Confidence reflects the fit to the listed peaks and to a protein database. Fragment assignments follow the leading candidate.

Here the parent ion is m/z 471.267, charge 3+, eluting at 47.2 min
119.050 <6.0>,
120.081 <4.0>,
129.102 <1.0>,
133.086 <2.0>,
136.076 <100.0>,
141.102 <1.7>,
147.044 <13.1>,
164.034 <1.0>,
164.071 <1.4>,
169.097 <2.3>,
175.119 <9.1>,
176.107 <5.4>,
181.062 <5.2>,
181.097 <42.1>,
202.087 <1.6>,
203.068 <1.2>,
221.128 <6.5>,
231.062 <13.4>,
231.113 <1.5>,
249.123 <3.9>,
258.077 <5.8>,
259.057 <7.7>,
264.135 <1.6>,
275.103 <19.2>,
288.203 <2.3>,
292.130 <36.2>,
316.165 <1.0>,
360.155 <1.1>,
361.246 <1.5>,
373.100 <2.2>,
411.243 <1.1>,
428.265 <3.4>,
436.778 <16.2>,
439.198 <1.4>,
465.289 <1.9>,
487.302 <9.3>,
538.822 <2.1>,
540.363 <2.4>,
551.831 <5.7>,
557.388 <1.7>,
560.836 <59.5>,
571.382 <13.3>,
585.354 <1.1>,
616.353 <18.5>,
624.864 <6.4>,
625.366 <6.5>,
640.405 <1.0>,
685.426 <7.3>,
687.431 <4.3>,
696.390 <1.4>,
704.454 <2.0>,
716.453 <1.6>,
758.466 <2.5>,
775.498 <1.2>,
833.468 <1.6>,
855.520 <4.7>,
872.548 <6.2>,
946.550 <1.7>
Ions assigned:
175.119 → y(1) +R
288.203 → y(2) +L
557.388 → y(4) +LR
704.454 → y(5) +F
775.498 → y(6) +A
872.548 → y(7) +P
436.778 → y(7)^2
487.302 → y(8)^2 +T
560.836 → y(9)^2 +F
624.864 → y(10)^2 +Q
292.130 → b(2) +YQ
439.198 → b(3) +F
540.363 → y(4)-NH3
687.431 → y(5)-NH3
758.466 → y(6)-NH3
855.520 → y(7)-NH3
428.265 → y(7)-NH3^2
551.831 → y(9)-H2O^2
616.353 → y(10)-NH3^2
275.103 → b(2)-NH3
264.135 → a(2)
141.102 → int(PA-CO)
169.097 → int(PA)
221.128 → int(FT-CO)
231.113 → int(FT-H2O)
249.123 → int(FT)
316.165 → int(PAF)
585.354 → int(PAFLR)
120.081 → imm. F
136.076 → imm. Y
625.366 → y(10)^2+i
Best match: YQFTPAFLRLR (firm)
Mods: none | Chemical formula: C68H102N18O15 | Explained intensity: 70% | Cleavages seen: 9 of 10 | Neutral mass: 1410.779 Da | Residues whose order the peaks leave open: L8-R9

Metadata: Sample origin: Homo sapiens. Digest: trypsin. Method used for fragmentation: HCD.